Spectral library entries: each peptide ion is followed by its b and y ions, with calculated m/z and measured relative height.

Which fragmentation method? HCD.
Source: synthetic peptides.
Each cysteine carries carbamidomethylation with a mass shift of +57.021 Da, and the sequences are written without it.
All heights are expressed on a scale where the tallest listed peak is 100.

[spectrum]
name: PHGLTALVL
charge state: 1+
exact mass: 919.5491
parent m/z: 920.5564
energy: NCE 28
235.119 12 (b2+),
292.140 7 (b3+),
405.224 21 (b4+),
506.272 9 (b5+),
577.309 45 (b6+),
690.393 82 (b7+),
789.462 100 (b8+),
823.504 14 (y8+)

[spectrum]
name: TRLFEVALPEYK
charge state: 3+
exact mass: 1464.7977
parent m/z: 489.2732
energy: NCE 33
147.113 16 (y1+),
258.156 4 (b2+),
268.639 19 (y4++),
310.176 45 (y2+),
324.179 7 (b5++),
325.181 3 (y5++),
371.240 5 (b3+),
373.713 2 (b6++),
409.232 2 (b7++),
439.219 6 (y3+),
518.309 15 (b4+),
536.271 100 (y4+),
647.351 74 (b5+),
649.356 26 (y5+),
720.393 30 (y6+),
746.420 30 (b6+),
817.457 47 (b7+),
819.461 8 (y7+),
930.541 3 (b8+)

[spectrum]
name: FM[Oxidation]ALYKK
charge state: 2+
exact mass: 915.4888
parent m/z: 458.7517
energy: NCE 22
147.113 19 (y1+),
275.208 8 (y2+),
295.111 23 (b2+),
366.148 14 (b3+),
385.217 17 (y6++),
438.271 13 (y3+),
479.232 12 (b4+),
551.355 14 (y4+),
622.392 100 (y5+),
642.296 10 (b5+),
769.428 19 (y6+),
770.391 6 (b6+)

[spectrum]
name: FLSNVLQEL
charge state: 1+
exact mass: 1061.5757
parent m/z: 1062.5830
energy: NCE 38
132.102 22 (y1+),
261.160 100 (b2+),
348.192 26 (b3+),
462.235 32 (b4+),
561.303 39 (b5+)

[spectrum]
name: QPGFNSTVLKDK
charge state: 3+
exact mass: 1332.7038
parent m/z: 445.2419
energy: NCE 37
147.113 45 (y1+),
226.119 22 (b2+),
252.163 4 (y4++),
262.140 100 (y2+),
301.697 4 (y5++),
352.221 2 (y6++),
390.235 71 (y3+),
395.737 4 (y7++),
452.759 7 (y8++),
503.319 99 (y4+),
554.803 3 (y10++),
602.387 55 (y5+),
703.435 24 (y6+),
790.467 19 (y7+),
904.510 11 (y8+)

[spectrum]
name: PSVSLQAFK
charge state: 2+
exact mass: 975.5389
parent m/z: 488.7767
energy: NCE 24
147.113 17 (y1+),
185.092 60 (b2+),
284.160 17 (b3+),
294.181 11 (y2+),
365.218 12 (y3+),
371.193 7 (b4+),
396.734 1 (y7++),
484.277 3 (b5+),
493.277 12 (y4+),
606.361 13 (y5+),
612.335 5 (b6+),
683.372 7 (b7+),
693.393 73 (y6+),
792.461 72 (y7+),
830.441 3 (b8+),
879.493 100 (y8+)

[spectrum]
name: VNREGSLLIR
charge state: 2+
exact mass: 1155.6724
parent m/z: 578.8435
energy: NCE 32
175.119 100 (y1+),
214.119 11 (b2+),
288.203 9 (y2+),
370.220 19 (b3+),
378.704 3 (b7++),
401.287 8 (y3+),
435.246 6 (b8++),
472.288 19 (y8++),
499.262 7 (b4+),
514.371 6 (y4+),
529.309 14 (y9++),
601.403 6 (y5+),
643.316 6 (b6+),
658.425 38 (y6+),
756.400 35 (b7+),
787.467 48 (y7+),
869.484 66 (b8+),
982.568 44 (b9+)

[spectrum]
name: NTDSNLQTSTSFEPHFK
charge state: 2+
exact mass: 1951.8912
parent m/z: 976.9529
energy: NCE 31
147.113 4 (y1+),
216.098 25 (b2+),
294.181 15 (y2+),
331.125 7 (b3+),
418.157 9 (b4+),
431.240 9 (y3+),
528.293 100 (y4+),
532.200 7 (b5+),
645.284 22 (b6+),
657.336 8 (y5+),
773.342 2 (b7+),
804.404 10 (y6+),
891.436 16 (y7+),
992.484 17 (y8+),
1079.516 32 (y9+),
1180.563 57 (y10+),
1308.622 26 (y11+),
1421.706 12 (y12+),
1535.749 6 (y13+),
1622.781 2 (y14+),
1737.808 1 (y15+)

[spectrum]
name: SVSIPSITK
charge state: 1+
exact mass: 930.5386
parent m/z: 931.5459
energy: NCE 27
187.108 2 (b2+),
248.160 3 (y2+),
274.140 5 (b3+),
361.245 2 (y3+),
387.224 4 (b4+),
545.329 100 (y5+),
571.309 1 (b6+),
658.413 4 (y6+),
684.393 3 (b7+),
745.445 13 (y7+),
785.440 2 (b8+)

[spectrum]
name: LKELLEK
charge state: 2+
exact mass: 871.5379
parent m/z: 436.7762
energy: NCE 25
147.113 13 (y1+),
242.186 17 (b2+),
276.155 8 (y2+),
363.723 1 (b6++),
371.229 7 (b3+),
380.234 33 (y6++),
389.239 7 (y3+),
484.313 4 (b4+),
502.324 11 (y4+),
597.397 3 (b5+),
631.366 100 (y5+),
726.440 6 (b6+),
759.461 31 (y6+)

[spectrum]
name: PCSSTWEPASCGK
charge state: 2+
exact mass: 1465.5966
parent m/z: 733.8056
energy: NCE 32
147.113 37 (y1+),
204.134 18 (y2+),
258.091 44 (b2+),
345.123 18 (b3+),
364.165 10 (y3+),
432.155 7 (b4+),
451.197 18 (y4+),
522.234 9 (y5+),
619.287 100 (y6+),
748.329 21 (y7+),
848.324 16 (b7+),
934.409 26 (y8+),
1122.488 12 (y10+),
1209.521 26 (y11+),
1369.551 14 (y12+)

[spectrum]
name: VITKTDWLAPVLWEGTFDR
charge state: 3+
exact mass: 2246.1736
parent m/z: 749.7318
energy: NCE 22
175.119 2 (y1+),
213.160 7 (b2+),
272.179 1 (b5++),
290.146 2 (y2+),
437.214 4 (y3+),
455.706 8 (y7++),
479.274 11 (b8++),
512.248 6 (y8++),
514.792 13 (b9++),
538.262 4 (y4+),
543.350 1 (b5+),
563.319 16 (b10++),
595.283 37 (y5+),
610.309 100 (y10++),
612.853 20 (b11++),
645.828 15 (y11++),
658.377 1 (b6+),
669.395 11 (b12++),
724.326 25 (y6+),
762.435 5 (b13++),
826.956 5 (b14++),
844.456 7 (b7+),
910.405 45 (y7+),
957.540 13 (b8+),
1018.018 3 (y17++),
1023.489 17 (y8+),
1028.578 52 (b9+),
1122.558 4 (y9+),
1125.630 1 (b10+),
1219.611 21 (y10+),
1224.699 7 (b11+),
1290.648 2 (y11+),
1337.783 7 (b12+)

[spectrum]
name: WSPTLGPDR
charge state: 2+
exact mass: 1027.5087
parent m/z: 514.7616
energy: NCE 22
175.119 1 (y1+),
274.119 22 (b2+),
378.206 100 (y7++),
387.199 2 (y3+),
421.722 4 (y8++),
444.220 14 (y4+),
472.219 1 (b4+),
557.304 4 (y5+),
585.303 2 (b5+),
642.325 1 (b6+),
658.352 3 (y6+),
755.405 48 (y7+),
842.437 6 (y8+)